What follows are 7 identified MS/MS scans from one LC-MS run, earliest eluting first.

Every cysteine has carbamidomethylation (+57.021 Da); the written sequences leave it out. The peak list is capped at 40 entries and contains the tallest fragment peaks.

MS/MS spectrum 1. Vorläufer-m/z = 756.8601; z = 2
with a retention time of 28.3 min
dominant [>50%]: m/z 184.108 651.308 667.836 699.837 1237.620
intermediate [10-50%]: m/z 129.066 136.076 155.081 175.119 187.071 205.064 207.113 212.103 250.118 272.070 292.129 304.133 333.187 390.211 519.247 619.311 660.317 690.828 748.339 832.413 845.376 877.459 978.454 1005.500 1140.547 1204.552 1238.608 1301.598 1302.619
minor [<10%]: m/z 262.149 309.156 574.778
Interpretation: NPPGPEEM(ox)QALASR (0.90)
Mods: oxidation on M8 | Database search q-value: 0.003 | Measured neutral mass: 1511.706 Da | Residues the ladder does not order: G4-L11
Assignments: int. PG (155.081); y1 (175.119); a2 (184.108); b2 (212.103); y2 (262.149); b3-NH3 (292.129); b3 (309.156); y3 (333.187); y12-CH4SO 2+ (619.311); y12 2+ (651.308); y13-CH4SO 2+ (667.836); y13-H2O 2+ (690.828); y13 2+ (699.837); prec-NH3 2+ (748.339); y11 (1204.552); y12-CH4SO (1237.620); y12 (1301.598)

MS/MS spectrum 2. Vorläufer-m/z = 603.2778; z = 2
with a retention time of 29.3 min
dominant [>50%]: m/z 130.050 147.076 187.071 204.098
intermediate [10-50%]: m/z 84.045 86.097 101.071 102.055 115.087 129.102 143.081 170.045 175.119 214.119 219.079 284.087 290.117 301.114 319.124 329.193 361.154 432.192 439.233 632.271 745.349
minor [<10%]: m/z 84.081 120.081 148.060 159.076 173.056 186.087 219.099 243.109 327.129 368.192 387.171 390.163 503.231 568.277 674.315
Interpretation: AAAM(ox)AAELAADGQ (0.99)
Mods: oxidation on M4 | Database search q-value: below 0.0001 | Measured neutral mass: 1204.541 Da | Residues the ladder does not order: none
Assignments: imm(E-H2O) (84.045); imm(L/I) (86.097); imm(Q) (101.071); imm(E) (102.055); a2 (115.087); y1-NH3 (130.050); b2 (143.081); y1 (147.076); int. DG (173.056); y2-H2O (186.087); y2-NH3 (187.071); y2 (204.098); b3 (214.119); int. AM(ox) (219.079); int. AAM(ox) (290.117); y3-H2O (301.114); y3 (319.124); b4 (361.154); b5-CH4SO (368.192); y4 (390.163); b5 (432.192); b6-CH4SO (439.233); b6 (503.231); b7-CH4SO (568.277); b7 (632.271); b8 (745.349)

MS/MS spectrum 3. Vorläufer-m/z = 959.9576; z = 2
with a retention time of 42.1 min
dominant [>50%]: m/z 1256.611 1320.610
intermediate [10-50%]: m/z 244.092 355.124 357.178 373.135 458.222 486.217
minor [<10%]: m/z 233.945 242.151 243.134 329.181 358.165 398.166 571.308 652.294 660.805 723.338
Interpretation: IEDGAIPGNESIATGM(ox)EAK (0.90)
Mods: oxidation on M16 | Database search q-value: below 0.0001 | Measured neutral mass: 1917.901 Da | Residues the ladder does not order: I1-E2, G4-A5, P7-I12, T14-K19
Assignments: int. GAI (242.151); b2 (243.134); int. NE (244.092); y3-H2O (329.181); int. DGAI (357.178); b3 (358.165); int. EDGA (373.135); int. PGNE (398.166); a5 (458.222); b5 (486.217); y6 (652.294); y13 2+ (660.805); y7 (723.338); y13-CH4SO (1256.611); y13 (1320.610)

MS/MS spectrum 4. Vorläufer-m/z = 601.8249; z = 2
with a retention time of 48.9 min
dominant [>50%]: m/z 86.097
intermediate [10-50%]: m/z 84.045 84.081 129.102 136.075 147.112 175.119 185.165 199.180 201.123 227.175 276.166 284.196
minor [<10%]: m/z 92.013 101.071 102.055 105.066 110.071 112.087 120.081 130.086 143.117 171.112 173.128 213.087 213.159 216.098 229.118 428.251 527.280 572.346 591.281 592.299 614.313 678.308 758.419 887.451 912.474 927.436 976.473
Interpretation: LLGLQSPEAM(ox)K (0.99)
Mods: oxidation on M10 | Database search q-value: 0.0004 | Measured neutral mass: 1201.635 Da | Residues the ladder does not order: L4-Q5, P7-M10
Assignments: imm(E-H2O) (84.045); imm(K-NH3) (84.081); imm(L/I) (86.097); imm(Q) (101.071); imm(E) (102.055); y1-H2O (129.102); y1-NH3 (130.086); int. LG-CO (143.117); y1 (147.112); int. LG (171.112); a2 (199.180); int. QS (216.098); b2 (227.175); b3 (284.196); y5-CH4SO (527.280); y5 (591.281); y6-CH4SO (614.313); y6 (678.308); y9-CH4SO (912.474); y9 (976.473)

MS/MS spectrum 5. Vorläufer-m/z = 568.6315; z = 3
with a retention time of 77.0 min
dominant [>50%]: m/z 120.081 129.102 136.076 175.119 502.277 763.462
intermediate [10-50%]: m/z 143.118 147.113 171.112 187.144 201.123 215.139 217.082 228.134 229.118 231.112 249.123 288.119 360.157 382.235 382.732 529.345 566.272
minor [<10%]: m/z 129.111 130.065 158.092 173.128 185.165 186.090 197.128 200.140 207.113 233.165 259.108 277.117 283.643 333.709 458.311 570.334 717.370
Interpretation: EFTITDAYPHAIGIR (0.90)
Mods: none | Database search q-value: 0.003 | Measured neutral mass: 1702.873 Da | Residues the ladder does not order: E1-F2, T3-Y8, I12-I14
Assignments: imm(F) (120.081); imm(Y) (136.076); int. IG-CO (143.118); y1-NH3 (158.092); int. IG (171.112); y1 (175.119); int. TI-CO (187.144); int. TI-H2O (197.128); int. TI (215.139); int. TD (217.082); a2 (249.123); b2-H2O (259.108); b2 (277.117); int. TDA (288.119); y6 2+ (333.709); b3-H2O (360.157); y7 2+ (382.235); y4 (458.311); y5 (529.345); y7 (763.462)

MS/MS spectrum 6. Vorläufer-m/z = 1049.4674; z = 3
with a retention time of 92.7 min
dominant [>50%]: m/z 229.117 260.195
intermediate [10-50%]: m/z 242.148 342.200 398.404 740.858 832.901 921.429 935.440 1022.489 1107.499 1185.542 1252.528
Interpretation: VELQCM(ox)GVDDDGFVSLLTDDGGM(ox)REDIK (0.90)
Mods: oxidation on M6 and oxidation on M23 | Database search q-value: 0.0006 | Measured neutral mass: 3145.380 Da | Residues the ladder does not order: V1-E2, Q4-M6, G7-V8, D9-F13, V14-L17, T18-D20, G21-D26, I27-K28
Assignments: b2 (229.117); int. LQ (242.148); y2 (260.195); b3 (342.200); y15 2+ (832.901); y8 (921.429); y20 2+ (1107.499); y22 2+ (1185.542); y11 (1252.528)

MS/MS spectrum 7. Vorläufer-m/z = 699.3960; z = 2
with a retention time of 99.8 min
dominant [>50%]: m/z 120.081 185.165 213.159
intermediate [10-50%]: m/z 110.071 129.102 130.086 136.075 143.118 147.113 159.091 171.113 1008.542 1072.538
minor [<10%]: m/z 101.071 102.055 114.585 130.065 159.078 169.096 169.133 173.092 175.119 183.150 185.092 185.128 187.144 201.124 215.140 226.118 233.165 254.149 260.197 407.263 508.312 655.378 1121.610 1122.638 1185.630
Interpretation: IVIGGGM(ox)VFTFLK (0.99)
Mods: oxidation on M7 | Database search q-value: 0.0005 | Measured neutral mass: 1396.777 Da | Residues the ladder does not order: I1-V2, G4-V8
Assignments: imm(F) (120.081); y1-H2O (129.102); y1-NH3 (130.086); int. IG-CO (143.118); y1 (147.113); int. IG (171.113); a2 (185.165); b2 (213.159); y2 (260.197); y3 (407.263); y4 (508.312); y5 (655.378); y10-CH4SO (1008.542); y10 (1072.538); y11 (1185.630)

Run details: Source species: Phaeocystis antarctica. enzyme=trypsin. Acquisition instrument: Q Exactive.